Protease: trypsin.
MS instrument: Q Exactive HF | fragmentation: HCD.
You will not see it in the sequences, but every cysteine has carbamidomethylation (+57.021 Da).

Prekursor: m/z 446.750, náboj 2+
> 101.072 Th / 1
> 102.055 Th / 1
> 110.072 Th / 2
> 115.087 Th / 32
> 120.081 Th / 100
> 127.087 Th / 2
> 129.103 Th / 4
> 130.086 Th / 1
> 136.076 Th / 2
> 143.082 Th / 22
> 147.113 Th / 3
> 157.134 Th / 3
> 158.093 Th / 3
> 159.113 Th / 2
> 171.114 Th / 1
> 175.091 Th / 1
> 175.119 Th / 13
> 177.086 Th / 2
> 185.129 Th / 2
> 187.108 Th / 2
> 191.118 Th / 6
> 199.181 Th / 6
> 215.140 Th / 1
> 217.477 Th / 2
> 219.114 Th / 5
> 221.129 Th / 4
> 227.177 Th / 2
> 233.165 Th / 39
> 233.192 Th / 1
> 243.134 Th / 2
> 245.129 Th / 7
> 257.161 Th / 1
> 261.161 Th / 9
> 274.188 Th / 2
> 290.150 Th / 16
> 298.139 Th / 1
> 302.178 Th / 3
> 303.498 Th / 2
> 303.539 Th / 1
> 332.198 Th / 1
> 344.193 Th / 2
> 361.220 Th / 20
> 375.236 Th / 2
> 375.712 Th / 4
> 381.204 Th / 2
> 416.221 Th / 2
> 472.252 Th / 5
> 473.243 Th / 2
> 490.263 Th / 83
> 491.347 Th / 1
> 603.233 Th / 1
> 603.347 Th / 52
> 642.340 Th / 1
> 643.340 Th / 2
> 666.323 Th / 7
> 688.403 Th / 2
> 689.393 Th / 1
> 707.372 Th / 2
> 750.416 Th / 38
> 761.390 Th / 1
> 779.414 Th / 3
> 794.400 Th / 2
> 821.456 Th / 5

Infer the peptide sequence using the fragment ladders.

The 2+ precursor ion, m/z 446.750, has neutral mass 891.485 Da.

y series | from C-terminus | start H2O + H+ (19.018):
y1 175.119: +156.101 = R
y2 274.188: +99.069 = V
y3 361.220: +87.032 = S
y4 490.263: +129.043 = E
y5 603.347: +113.084 = L/I
y6 750.416: +147.069 = F
y7 821.456: +71.040 = A
The last y ion falls 71.04 short of MH+, which corresponds to A

From a start of one proton (1.007), the b ions read from the N-terminal end:
b2 143.082: +142.075 = perhaps A + A
b3 290.150: +147.068 = F

Peptide match AAFIESVR; calc. mass 891.481 Da. These steps cannot tell L from I.

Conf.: confident
Fragment annotation: immonium F 120.08; y4 490.26; y5 603.35; int. FI-CO 233.17; y6 750.42; a2 115.09; b2 143.08; y3 361.22; b3 290.15; y1 175.12; int. FI 261.16; int. AF-CO 191.12; y7 821.46; y4-H2O 472.25; int. AF 219.11; y6++ 375.71; y5++ 302.18; y1-NH3 158.09; y2 274.19; int. IE 243.13; y3-NH3 344.19; int. SV 187.11; int. SV-CO 159.11; int. IE-CO 215.14; y2-NH3 257.16; immonium E 102.06; int. AFI 332.20